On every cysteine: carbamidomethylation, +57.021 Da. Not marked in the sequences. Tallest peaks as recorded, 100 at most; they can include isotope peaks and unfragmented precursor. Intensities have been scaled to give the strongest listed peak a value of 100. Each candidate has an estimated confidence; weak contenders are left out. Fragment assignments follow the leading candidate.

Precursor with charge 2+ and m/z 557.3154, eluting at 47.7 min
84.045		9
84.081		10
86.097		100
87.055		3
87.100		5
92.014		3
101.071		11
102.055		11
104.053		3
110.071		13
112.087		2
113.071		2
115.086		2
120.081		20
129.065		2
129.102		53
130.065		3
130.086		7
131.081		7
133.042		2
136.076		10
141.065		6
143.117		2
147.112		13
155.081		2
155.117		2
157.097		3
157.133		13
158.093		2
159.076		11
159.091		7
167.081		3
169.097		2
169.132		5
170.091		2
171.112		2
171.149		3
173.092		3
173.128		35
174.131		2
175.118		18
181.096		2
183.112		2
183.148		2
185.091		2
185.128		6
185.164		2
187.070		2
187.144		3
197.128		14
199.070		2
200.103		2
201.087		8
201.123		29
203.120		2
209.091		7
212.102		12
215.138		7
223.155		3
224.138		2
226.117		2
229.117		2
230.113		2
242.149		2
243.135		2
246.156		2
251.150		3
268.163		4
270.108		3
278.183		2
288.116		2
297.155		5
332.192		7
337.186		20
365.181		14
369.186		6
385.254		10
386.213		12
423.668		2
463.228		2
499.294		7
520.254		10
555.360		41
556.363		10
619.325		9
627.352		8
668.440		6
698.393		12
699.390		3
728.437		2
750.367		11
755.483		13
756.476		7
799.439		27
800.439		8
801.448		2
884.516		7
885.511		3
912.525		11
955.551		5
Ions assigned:
| m/z | ion |
|---|---|
| 175.12 | y1 +R |
| 555.36 | y5 |
| 278.18 | y5++ |
| 668.44 | y6 +L |
| 884.52 | y8 +ES |
| 955.55 | y9 +A |
| 159.08 | b2 +AS |
| 230.11 | b3 +A |
| 158.09 | y1-NH3 |
| 141.07 | b2-H2O |
| 212.10 | b3-H2O |
| 131.08 | a2 |
| 268.16 | int(PVA) |
| 270.11 | int(SAE-H2O) |
| 288.12 | int(SAE) |
| 84.05 | immonium E-H2O |
| 86.10 | immonium L/I |
| 102.06 | immonium E |
| 112.09 | immonium R-NH3 |
| 87.10 | immonium L/I 13C |
| 556.36 | y5 13C |
Rank 1: ASAESLPVALR
Conf.: 0.99
Elemental formula: C48H84N14O16; Calculated mass: 1112.6190 Da; Share of listed intensity explained: 32%; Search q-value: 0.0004; From protein: Uncharacterized protein (PANT1444_LOCUS13230, A0A7S0EV94); Position in protein: 125-135; Taxon: Phaeocystis antarctica; Neutral mass: 1112.616 Da; Order taken from the database: A1-S2, E4-S5, P7-L10

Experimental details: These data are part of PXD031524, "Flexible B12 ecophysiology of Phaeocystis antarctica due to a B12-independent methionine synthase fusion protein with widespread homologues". The sample material stems from Phaeocystis antarctica. Proteins were cut into peptides with trypsin. Instrument used: Q Exactive.